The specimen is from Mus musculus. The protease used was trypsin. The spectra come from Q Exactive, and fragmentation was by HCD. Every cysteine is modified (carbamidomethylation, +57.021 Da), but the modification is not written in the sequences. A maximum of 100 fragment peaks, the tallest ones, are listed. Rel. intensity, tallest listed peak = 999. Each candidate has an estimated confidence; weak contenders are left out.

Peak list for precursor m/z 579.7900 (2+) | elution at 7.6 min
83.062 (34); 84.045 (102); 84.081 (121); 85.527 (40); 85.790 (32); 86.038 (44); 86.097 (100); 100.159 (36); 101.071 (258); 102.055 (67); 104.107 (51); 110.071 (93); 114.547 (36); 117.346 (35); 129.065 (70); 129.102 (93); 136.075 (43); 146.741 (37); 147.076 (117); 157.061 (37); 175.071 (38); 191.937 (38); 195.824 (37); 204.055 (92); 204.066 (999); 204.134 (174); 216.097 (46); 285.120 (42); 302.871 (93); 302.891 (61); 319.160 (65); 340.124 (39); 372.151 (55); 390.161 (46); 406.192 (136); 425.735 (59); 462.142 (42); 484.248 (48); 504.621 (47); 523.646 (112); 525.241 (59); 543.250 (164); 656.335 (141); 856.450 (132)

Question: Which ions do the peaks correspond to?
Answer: 204.134 is y2 +GK, 319.160 is y3 +N[Deamidated], 406.192 is y4 +S, 543.250 is y5 +H, 656.335 is y6 +L, 856.450 is y8 +SL, 175.071 is b2 +SS, 390.161 is b4 +QS, 129.102 is y1-H2O, 525.241 is y5-H2O, 484.248 is y9-NH3++, 157.061 is b2-H2O, 285.120 is b3-H2O, 372.151 is b4-H2O, 147.076 is a2, 340.124 is internal HSN[Deamidated], 84.045 is imm(Q-NH3), 84.081 is imm(K-NH3), 86.097 is imm(L/I), 101.071 is imm(Q), 110.071 is imm(H)

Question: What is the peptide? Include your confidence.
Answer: SSQSLLHSN[Deamidated]GK
Posterior probability: 99%

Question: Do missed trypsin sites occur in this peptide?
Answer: None present.

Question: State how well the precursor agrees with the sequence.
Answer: Computed m/z 579.7911, giving -1.9 ppm error.